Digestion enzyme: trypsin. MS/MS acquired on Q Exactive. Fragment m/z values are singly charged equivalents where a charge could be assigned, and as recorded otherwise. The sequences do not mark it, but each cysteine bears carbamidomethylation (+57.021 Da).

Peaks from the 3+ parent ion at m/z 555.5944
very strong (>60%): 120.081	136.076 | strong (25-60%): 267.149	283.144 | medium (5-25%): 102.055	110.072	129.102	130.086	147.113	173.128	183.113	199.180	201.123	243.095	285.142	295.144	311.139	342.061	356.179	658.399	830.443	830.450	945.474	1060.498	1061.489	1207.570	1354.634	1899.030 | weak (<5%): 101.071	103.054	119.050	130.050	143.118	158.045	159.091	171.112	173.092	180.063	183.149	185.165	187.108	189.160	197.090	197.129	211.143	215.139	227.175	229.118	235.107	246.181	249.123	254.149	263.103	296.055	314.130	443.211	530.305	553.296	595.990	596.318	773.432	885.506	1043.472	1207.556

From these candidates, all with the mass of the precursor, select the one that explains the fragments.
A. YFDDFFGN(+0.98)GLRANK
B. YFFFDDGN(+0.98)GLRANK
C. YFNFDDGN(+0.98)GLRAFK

The answer is B, YFFFDDGN(+0.98)GLRANK. Matched b and y ion counts: 6 for A, 9 for B and 4 for C.

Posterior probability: 98%
Peak annotations: 147.113 -> y1, 658.399 -> y6, 773.432 -> y7, 830.450 -> y8, 945.474 -> y9, 1060.498 -> y10, 1207.570 -> y11, 1354.634 -> y12, 311.139 -> b2, 129.102 -> y1-H2O, 130.086 -> y1-NH3, 1043.472 -> y10-NH3, 283.144 -> a2, 143.118 -> int GL-CO, 171.112 -> int GL, 235.107 -> int FD-CO, 263.103 -> int FD, 267.149 -> int FF-CO, 295.144 -> int FF, 120.081 -> imm. F, 136.076 -> imm. Y